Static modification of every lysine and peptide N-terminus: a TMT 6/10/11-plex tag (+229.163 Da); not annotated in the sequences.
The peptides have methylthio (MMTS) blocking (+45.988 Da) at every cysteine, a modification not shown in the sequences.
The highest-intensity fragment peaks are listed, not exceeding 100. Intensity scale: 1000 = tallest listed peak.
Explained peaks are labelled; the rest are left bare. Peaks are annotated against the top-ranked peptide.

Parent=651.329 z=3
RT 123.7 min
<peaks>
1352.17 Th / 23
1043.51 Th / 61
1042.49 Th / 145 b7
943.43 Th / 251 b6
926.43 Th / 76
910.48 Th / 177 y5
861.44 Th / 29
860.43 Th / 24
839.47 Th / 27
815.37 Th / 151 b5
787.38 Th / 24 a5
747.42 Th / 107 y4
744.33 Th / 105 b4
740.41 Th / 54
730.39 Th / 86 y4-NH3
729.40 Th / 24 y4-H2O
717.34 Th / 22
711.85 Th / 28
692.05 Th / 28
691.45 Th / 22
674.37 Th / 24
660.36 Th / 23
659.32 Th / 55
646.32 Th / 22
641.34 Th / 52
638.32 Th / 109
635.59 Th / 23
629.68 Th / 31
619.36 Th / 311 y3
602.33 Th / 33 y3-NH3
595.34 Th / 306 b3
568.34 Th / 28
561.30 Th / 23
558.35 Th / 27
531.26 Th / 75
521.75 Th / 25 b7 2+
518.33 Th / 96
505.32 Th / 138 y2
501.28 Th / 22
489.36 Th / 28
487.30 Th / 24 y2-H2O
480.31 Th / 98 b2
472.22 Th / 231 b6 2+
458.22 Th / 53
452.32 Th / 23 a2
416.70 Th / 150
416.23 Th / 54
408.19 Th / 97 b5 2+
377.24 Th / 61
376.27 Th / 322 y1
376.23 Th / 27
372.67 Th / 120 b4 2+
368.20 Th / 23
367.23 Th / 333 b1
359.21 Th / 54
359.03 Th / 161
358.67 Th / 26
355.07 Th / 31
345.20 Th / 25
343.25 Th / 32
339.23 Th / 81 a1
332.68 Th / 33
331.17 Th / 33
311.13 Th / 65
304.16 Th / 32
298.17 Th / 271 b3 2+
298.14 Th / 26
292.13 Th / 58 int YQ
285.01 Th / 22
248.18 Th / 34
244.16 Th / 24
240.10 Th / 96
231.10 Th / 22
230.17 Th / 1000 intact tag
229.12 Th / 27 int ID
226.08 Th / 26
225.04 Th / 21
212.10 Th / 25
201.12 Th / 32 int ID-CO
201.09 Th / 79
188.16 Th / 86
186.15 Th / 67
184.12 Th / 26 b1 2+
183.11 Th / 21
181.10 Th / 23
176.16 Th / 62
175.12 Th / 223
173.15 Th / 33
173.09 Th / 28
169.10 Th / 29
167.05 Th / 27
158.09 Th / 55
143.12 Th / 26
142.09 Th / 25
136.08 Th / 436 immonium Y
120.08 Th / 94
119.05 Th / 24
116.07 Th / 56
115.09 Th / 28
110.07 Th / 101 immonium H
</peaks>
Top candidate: HIDCAQVYQNEK
Reliability: very high
Other contenders: none close
Modifications: only the fixed ones
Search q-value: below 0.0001
Order not shown by the fragments: none

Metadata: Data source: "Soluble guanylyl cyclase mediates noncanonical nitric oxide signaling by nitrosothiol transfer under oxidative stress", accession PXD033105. The study's record names Mus musculus and Rattus norvegicus. The digesting enzyme was trypsin. Run on Q Exactive HF.